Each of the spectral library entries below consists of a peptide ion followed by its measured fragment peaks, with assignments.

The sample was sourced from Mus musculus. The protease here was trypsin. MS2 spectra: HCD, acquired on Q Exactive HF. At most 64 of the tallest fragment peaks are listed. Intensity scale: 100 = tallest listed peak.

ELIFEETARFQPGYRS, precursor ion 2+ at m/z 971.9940
MZ: 107.05; relInt: 3
MZ: 107.99; relInt: 45
MZ: 108.00; relInt: 8
MZ: 108.05; relInt: 50
MZ: 108.06; relInt: 10
MZ: 108.11; relInt: 25
MZ: 108.12; relInt: 4
MZ: 110.07; relInt: 3
MZ: 120.08; relInt: 5; annotation: imm. F
MZ: 129.10; relInt: 5
MZ: 130.09; relInt: 3
MZ: 136.08; relInt: 7; annotation: imm. Y
MZ: 147.11; relInt: 6
MZ: 213.06; relInt: 11
MZ: 215.14; relInt: 10; annotation: a2
MZ: 242.98; relInt: 12
MZ: 243.01; relInt: 6
MZ: 243.11; relInt: 13
MZ: 243.14; relInt: 23; annotation: b2
MZ: 243.15; relInt: 4
MZ: 243.23; relInt: 7
MZ: 243.26; relInt: 3
MZ: 261.16; relInt: 2
MZ: 301.93; relInt: 2
MZ: 356.22; relInt: 10; annotation: b3
MZ: 390.20; relInt: 2; annotation: int. IFE
MZ: 519.25; relInt: 2; annotation: int. IFEE
MZ: 562.26; relInt: 22; annotation: y5-NH3
MZ: 579.29; relInt: 24; annotation: y5
MZ: 591.80; relInt: 17; annotation: y10++
MZ: 656.33; relInt: 19; annotation: y11++
MZ: 694.39; relInt: 2
MZ: 707.35; relInt: 6; annotation: y6
MZ: 720.85; relInt: 3; annotation: y12++
MZ: 762.38; relInt: 2
MZ: 827.47; relInt: 3
MZ: 851.43; relInt: 3
MZ: 854.42; relInt: 10; annotation: y7
MZ: 905.46; relInt: 3
MZ: 907.47; relInt: 18; annotation: y15++
MZ: 919.46; relInt: 23; annotation: b15++
MZ: 928.47; relInt: 57
MZ: 940.98; relInt: 6
MZ: 944.48; relInt: 3
MZ: 949.50; relInt: 4
MZ: 949.97; relInt: 7
MZ: 950.48; relInt: 17
MZ: 954.47; relInt: 8
MZ: 962.99; relInt: 67; annotation: prec-H2O++
MZ: 963.48; relInt: 100; annotation: prec-NH3++
MZ: 993.49; relInt: 7; annotation: y8-NH3
MZ: 994.52; relInt: 2
MZ: 1064.53; relInt: 6; annotation: y9-NH3
MZ: 1089.56; relInt: 7; annotation: b9
MZ: 1160.61; relInt: 18
MZ: 1165.57; relInt: 9; annotation: y10-NH3
MZ: 1236.65; relInt: 2; annotation: b10
MZ: 1237.65; relInt: 2; annotation: b10 isotope
MZ: 1294.63; relInt: 8; annotation: y11-NH3
MZ: 1336.69; relInt: 3; annotation: a11
MZ: 1364.68; relInt: 23; annotation: b11
MZ: 1423.68; relInt: 9; annotation: y12-NH3
MZ: 1424.66; relInt: 5
MZ: 1570.73; relInt: 10; annotation: y13-NH3
Confidence in the match: 90%